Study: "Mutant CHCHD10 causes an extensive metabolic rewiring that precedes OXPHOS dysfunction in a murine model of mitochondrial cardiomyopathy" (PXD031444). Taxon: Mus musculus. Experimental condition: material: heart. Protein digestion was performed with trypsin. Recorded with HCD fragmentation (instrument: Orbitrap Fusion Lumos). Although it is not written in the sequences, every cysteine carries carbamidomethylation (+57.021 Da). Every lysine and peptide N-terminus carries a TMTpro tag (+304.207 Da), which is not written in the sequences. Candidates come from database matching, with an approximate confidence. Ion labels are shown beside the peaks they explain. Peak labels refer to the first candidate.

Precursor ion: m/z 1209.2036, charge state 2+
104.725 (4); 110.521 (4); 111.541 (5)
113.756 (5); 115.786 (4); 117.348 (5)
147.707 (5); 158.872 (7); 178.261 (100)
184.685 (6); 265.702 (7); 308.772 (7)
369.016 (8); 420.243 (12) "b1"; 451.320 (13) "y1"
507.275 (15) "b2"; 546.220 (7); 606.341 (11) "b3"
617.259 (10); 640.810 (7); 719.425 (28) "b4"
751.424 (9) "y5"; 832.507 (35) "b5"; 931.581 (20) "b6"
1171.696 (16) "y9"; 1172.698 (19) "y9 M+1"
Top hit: DSVLLVWEPPIIDGGAK (very high, 99%)
Modifications: only the fixed ones; Molecular formula: C100[13C]14H183N21[15N]4O31; Explained intensity: 48%; Protein match: Titin (Ttn, A2ASS6); Location: 25919-25935; Neutral mass: 2416.393 Da; Residues the ladder does not order: W7-E8, P9-I12, D13-A16